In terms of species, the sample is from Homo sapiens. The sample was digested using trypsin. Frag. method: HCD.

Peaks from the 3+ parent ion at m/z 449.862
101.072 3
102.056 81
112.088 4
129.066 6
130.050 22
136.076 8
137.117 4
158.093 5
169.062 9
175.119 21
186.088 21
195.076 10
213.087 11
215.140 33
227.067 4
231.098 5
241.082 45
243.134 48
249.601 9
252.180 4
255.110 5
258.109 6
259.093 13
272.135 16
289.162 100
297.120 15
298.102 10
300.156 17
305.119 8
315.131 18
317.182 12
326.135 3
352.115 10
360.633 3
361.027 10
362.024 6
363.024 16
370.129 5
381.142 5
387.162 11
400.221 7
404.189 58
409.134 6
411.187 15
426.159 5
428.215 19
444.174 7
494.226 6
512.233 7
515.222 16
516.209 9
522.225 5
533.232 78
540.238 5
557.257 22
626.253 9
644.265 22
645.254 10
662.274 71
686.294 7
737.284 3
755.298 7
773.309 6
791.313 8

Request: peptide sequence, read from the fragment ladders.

The 3+ precursor ion, m/z 449.862, has neutral mass 1346.564 Da.

y ions, from the C-terminus, starting at water plus a proton (19.018):
y1 175.119: +156.101 = R
y2 289.162: +114.043 = N
y3 404.189: +115.027 = D
y4 533.232: +129.043 = E
y5 662.274: +129.042 = E
y6 791.313: +129.039 = E
Step from the final y ion to the whole peptide (MH+): 556.26 = an unresolved gap

In the b series, reading runs from the N-terminus and begins at a proton (1.007):
b2 243.134: +242.127 = a gap (could be E + L/I, or K + N, in either order)
b3 300.156: +57.022 = G
b4 428.215: +128.059 = Q
b5 557.257: +129.042 = E
b6 686.294: +129.037 = E

So far the sequence reads <242.127>GQEEEEDNR, with masses in place of the unread parts.

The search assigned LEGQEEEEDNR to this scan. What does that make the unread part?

Gap 242.127 -> LE (242.127)
The peptide's calculated mass is 1346.559 Da.

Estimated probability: 99%
Assignments:
101.07	imm. Q
102.06	imm. E
112.09	imm. R-17
158.09	y1-17
175.12	y1
186.09	int GQ
215.14	a2
231.10	int EE-28
241.08	int EE-18
243.13	b2
258.11	int QE
259.09	int EE
272.14	y2-17
289.16	y2
297.12	int EGQ-18
300.16	b3
315.13	int EGQ
387.16	y3-17
400.22	a4
404.19	y3
411.19	b4-17
428.22	b4
444.17	int EGQE
515.22	y4-18
516.21	y4-17
533.23	y4
557.26	b5
644.27	y5-18
645.25	y5-17
662.27	y5
686.29	b6
773.31	y6-18
791.31	y6